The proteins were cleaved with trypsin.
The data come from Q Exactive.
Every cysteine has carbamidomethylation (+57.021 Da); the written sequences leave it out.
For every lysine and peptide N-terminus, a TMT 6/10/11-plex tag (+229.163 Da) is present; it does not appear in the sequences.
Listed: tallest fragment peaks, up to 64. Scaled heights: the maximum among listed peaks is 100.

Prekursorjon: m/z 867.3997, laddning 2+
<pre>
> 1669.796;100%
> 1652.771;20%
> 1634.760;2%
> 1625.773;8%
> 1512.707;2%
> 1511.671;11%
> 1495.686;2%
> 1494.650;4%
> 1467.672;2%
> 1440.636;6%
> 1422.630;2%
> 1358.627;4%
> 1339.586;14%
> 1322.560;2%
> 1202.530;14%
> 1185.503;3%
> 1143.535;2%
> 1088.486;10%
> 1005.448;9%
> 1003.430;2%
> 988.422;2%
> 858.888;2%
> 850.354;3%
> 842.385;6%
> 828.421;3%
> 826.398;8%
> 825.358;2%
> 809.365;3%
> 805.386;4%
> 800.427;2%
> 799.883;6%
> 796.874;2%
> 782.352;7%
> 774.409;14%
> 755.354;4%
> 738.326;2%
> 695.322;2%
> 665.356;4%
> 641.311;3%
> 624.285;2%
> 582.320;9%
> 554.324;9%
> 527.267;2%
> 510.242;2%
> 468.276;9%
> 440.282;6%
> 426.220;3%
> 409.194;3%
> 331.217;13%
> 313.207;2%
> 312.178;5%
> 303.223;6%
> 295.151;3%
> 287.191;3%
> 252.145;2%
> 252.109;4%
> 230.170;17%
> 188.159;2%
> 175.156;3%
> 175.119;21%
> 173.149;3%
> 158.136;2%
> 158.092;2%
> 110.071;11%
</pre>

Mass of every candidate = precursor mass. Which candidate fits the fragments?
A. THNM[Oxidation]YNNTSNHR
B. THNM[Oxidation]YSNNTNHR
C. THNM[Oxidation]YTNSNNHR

THNM[Oxidation]YSNNTNHR, choice B. Totals of matched b and y ions: 9 for A, 12 for B and 9 for C.

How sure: confident, 99%
Annotated peaks: 110.071 = Imm-H; 158.092 = y1-17; 175.119 = y1; 230.170 = intact tag; 295.151 = y2-17; 303.223 = a1; 312.178 = y2; 331.217 = b1; 409.194 = y3-17; 426.220 = y3; 440.282 = a2; 468.276 = b2; 510.242 = y4-17; 527.267 = y4; 554.324 = a3; 582.320 = b3; 624.285 = y5-17; 641.311 = y5; 665.356 = b4-64; 738.326 = y6-17; 755.354 = y6; 825.358 = y7-17; 828.421 = b5-64; 842.385 = y7; 858.888 = precursor-17^2; 988.422 = y8-17; 1005.448 = y8; 1088.486 = y9-64; 1143.535 = b8-64; 1202.530 = y10-64; 1339.586 = y11-64; 1358.627 = b10-64; 1422.630 = b10; 1495.686 = b11-64